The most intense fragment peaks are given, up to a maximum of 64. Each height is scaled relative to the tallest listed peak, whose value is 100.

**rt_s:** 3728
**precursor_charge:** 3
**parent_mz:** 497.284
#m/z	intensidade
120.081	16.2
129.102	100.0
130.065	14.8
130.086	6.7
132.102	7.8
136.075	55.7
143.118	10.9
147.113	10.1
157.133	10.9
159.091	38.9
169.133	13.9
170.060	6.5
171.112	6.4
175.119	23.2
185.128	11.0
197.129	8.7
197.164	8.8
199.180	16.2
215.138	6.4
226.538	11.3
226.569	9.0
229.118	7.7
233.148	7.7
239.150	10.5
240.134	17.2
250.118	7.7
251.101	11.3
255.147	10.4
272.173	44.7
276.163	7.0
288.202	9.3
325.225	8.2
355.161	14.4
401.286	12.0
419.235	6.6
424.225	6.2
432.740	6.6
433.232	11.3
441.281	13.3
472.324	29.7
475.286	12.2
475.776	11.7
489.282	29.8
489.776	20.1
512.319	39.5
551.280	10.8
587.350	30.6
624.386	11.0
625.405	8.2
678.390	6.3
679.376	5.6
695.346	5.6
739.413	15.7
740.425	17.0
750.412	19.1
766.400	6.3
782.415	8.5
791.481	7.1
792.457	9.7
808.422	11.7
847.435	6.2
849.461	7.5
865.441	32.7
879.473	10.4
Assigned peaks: {"175.12": "y1 +R", "288.20": "y2 +I", "401.29": "y3 +L", "472.32": "y4 +A", "587.35": "y5 +D", "750.41": "y6 +Y", "865.44": "y7 +N(+0.98)", "441.28": "b5", "512.32": "b6 +A", "625.41": "b7 +I", "740.43": "b8 +N(+0.98)", "847.44": "y7-H2O", "136.08": "immonium Y"}
Match: KAVAAAIN(+0.98)YDALIR
Conf.: 99%
PTMs: deamidation on N8; Elemental formula: C67H112N18O20; Calculated monoisotopic mass: 1488.8300 Da; Bond coverage: 9 of 13; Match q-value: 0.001; Protein's organism: Fervidobacterium pennivorans; Observed mass: 1488.830 Da

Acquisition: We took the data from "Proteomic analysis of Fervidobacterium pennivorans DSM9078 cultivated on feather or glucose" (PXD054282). Source species: Fervidobacterium pennivorans DSM 9078. Conditions of this sample: strain: DSM 9078; genome: CP003260. Digested with trypsin. Acquisition instrument: Orbitrap Exploris 480.